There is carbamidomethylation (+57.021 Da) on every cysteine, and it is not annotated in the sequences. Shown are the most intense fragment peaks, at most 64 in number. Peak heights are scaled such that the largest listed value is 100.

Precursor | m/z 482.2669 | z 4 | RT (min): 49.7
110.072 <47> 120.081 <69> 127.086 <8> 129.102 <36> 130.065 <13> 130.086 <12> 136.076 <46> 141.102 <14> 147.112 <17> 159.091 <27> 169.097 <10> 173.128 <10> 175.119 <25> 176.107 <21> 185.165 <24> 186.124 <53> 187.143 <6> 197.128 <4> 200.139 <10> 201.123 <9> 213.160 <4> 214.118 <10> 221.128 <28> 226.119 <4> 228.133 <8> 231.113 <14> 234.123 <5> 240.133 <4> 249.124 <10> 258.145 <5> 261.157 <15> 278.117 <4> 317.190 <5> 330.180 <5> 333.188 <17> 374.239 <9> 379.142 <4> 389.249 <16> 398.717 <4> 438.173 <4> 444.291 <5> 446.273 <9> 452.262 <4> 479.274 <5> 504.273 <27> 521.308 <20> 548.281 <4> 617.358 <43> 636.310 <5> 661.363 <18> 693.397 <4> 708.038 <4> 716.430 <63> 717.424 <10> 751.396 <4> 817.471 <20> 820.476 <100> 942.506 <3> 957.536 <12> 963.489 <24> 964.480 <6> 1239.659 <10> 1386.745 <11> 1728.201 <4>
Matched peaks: 175.119: y1 +R, 444.291: y4 +GVL, 820.476: y8, 957.536: y9 +H, 479.274: y9^2+, 1239.659: y12 +GPQ, 1386.745: y13 +F, 214.118: b2 +NV, 186.124: a2, 240.133: int(PAA), 110.072: imm H, 120.081: imm F
Peptide call: NVVINFGPQHPAAHGVLR (fairly high)
Modifications: none
Elemental formula: C87H136N28O22
Calculated mass: 1925.0384 Da
Precursor mass error: +0.0 ppm
Intensity explained: 33%
Bonds covered: 7 of 17
Stretches of unproven order: N1-V2, V3-N5, G7-Q9, P11-H14, G15-L17

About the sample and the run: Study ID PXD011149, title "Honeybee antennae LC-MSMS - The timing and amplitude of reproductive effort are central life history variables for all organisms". Sample species: Apis mellifera. Nurse bee antennae homogenized in liquid nitrogen, urea/thiourea/CHAPS lysis, trypsin digestion, high pH reversed-phase fractionation into 7 fractions; nano-LC-MS/MS on Q Exactive HF with EASY-nLC 1200; label-free quantification in PEAKS. Cleaved with trypsin.